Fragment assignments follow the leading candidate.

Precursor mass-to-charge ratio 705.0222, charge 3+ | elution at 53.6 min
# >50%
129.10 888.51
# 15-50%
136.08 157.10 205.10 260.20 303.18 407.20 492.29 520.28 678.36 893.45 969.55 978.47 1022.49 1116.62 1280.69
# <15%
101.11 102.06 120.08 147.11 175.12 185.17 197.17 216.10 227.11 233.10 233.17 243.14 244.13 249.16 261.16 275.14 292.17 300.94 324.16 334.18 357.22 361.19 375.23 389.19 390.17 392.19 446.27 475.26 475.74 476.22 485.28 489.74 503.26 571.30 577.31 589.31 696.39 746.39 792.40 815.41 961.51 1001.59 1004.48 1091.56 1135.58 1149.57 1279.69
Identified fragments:
101.11 immonium K
102.06 immonium E
129.10 y1-H2O
136.08 immonium Y
147.11 y1
205.10 a2
233.10 b2
260.20 y2
357.22 y3-H2O
375.23 y3
390.17 int PEY
446.27 y4
476.22 b4
489.74 b8 2+
503.26 int LPEY
571.30 b5-H2O
577.31 y5
589.31 b5
678.36 y6
792.40 y7
815.41 b7
893.45 y8
978.47 b8
1004.48 y9-H2O
1022.49 y9
1091.56 b9
1135.58 y10
Putative IDs:
1) TMDKLPEYLETNTMADLK (prob. 99%)
Modifications: none | Theoretical neutral mass: 2112.0119 Da | Precursor error: +15.5 ppm | Share of listed intensity explained: 45% | Cleavages seen: 14 of 17 | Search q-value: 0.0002 | Stretches of unproven order: T1-M2, D3-K4, P6-E7
Another precursor seems to contribute: KYDIPLFIDGAR/2 at m/z 704.40, with y1 175.12, b2 292.17, y3 303.18, b3 407.20, b4 520.28, y8 888.51, y9 1001.59, y10 1116.62, y11 1279.69

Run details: Sample conditions: material: bacterial cells; medium: meat simulation medium; time: exponential growth phase. Protein cleavage by trypsin. Instrument = Q Exactive HF-X; fragmentation = HCD.